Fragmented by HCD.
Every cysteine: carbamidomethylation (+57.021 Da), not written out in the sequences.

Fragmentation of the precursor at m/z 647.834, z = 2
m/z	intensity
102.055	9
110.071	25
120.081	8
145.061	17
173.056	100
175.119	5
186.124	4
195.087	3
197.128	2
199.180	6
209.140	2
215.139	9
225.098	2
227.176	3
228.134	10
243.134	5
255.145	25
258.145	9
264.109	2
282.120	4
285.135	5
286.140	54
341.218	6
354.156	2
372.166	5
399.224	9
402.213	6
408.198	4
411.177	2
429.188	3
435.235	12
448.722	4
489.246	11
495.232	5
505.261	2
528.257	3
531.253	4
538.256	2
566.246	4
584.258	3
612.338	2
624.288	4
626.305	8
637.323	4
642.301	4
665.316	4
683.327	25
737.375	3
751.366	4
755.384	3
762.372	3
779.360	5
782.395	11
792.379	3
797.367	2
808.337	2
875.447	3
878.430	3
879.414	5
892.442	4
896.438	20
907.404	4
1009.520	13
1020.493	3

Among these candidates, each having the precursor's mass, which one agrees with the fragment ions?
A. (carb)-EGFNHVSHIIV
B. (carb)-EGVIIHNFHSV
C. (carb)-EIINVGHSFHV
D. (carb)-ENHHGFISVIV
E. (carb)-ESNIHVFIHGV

Which one? C, (carb)-EIINVGHSFHV.

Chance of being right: 0.99
Peak identities: immonium E (102.06), immonium H (110.07), immonium F (120.08), a1 (145.06), b1 (173.06), int(GH) (195.09), int(II-28) (199.18), int(HS) (225.10), int(II) (227.18), int(IN) (228.13), y2 (255.15), a2 (258.15), int(GHS-18) (264.11), int(GHS) (282.12), int(FH) (285.14), b2 (286.14), int(IIN) (341.22), int(HSF-18) (354.16), int(HSF) (372.17), b3 (399.22), y3 (402.21), int(NVGH) (408.20), int(GHSF) (429.19), y8^2+ (448.72), y4 (489.25), y9^2+ (505.26), b5 (612.34), y5 (626.31), y6-18 (665.32), y6 (683.33), y7 (782.40), y8-18 (878.43), y8-17 (879.41), y8 (896.44), y9 (1009.52)